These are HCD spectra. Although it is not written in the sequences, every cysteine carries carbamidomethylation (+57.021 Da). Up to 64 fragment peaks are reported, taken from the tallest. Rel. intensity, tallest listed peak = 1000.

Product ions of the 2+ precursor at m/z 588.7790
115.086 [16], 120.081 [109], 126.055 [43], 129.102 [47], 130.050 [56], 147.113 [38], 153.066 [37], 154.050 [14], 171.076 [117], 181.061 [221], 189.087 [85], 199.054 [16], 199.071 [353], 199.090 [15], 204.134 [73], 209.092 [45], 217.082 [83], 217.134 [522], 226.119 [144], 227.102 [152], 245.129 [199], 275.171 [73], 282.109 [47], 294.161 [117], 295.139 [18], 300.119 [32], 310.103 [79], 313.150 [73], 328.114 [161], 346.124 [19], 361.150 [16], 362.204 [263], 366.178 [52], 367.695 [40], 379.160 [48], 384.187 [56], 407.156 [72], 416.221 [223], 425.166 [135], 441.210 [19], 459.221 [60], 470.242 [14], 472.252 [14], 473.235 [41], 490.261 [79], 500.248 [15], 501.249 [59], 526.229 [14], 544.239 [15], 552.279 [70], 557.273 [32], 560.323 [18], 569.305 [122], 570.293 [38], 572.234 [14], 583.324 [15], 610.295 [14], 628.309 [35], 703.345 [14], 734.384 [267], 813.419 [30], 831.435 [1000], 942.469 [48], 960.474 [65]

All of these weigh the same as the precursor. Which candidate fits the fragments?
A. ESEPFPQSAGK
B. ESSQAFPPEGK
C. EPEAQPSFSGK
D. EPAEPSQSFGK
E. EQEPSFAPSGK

Choice A (ESEPFPQSAGK).

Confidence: very strong
Peak annotations: 120.081 (F immonium), 129.102 (y1-H2O), 147.113 (y1), 189.087 (a2), 199.071 (b2-H2O), 204.134 (y2), 209.092 (int(EP-H2O)), 217.082 (b2), 217.134 (int(PF-CO)), 226.119 (int(PQ)), 227.102 (int(EP)), 245.129 (int(PF)), 275.171 (y3), 294.161 (y6^2), 295.139 (int(PQS-H2O)), 313.150 (int(PQS)), 328.114 (b3-H2O), 346.124 (b3), 362.204 (y4), 367.695 (y7^2), 384.187 (int(PQSA)), 416.221 (y8^2), 425.166 (b4-H2O), 441.210 (int(PQSAG)), 470.242 (int(PFPQ)), 472.252 (y5-H2O), 473.235 (y5-NH3), 490.261 (y5), 557.273 (int(PFPQS)), 569.305 (y6-H2O), 570.293 (y6-NH3), 572.234 (b5-H2O), 628.309 (int(PFPQSA)), 734.384 (y7), 813.419 (y8-H2O), 831.435 (y8), 942.469 (y9-H2O), 960.474 (y9)